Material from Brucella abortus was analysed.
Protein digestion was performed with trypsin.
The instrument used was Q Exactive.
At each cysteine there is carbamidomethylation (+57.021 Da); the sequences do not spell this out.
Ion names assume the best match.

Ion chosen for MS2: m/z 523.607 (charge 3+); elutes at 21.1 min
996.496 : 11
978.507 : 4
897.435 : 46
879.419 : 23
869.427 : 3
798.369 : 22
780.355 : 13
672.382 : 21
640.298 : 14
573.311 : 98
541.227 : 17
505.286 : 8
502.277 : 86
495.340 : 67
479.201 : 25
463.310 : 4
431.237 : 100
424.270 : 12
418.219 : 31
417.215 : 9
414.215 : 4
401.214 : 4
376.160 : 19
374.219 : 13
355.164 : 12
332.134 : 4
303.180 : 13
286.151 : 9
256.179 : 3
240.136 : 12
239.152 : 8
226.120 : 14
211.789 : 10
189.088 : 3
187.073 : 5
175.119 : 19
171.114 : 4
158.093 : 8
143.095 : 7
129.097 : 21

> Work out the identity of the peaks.
* 175.119 = y1
* 303.180 = y3
* 374.219 = y4
* 431.237 = y5
* 502.277 = y6
* 573.311 = y7
* 672.382 = y8
* 798.369 = b7
* 897.435 = b8
* 996.496 = b9
* 158.093 = y1-NH3
* 286.151 = y3-NH3
* 414.215 = y5-NH3
* 240.136 = b2-H2O
* 780.355 = b7-H2O
* 879.419 = b8-H2O
* 978.507 = b9-H2O
* 171.114 = internal-VA
* 187.073 = internal-EG
* 226.120 = internal-PQ
* 355.164 = internal-PQE
* 541.227 = internal-PQEGE
* 640.298 = internal-PQEGEV

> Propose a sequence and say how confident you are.
EKPQEGEVVAAGAGAR
Est. probability: 0.99

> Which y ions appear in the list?
y1, y3, y4, y5, y6, y7 and y8.

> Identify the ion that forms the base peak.
Ion y5 is the peak at m/z 431.237: the last 5 residues (GAGAR), charge 1+.

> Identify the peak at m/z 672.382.
m/z 672.382 is y8: the last 8 residues (VAAGAGAR), charge 1+.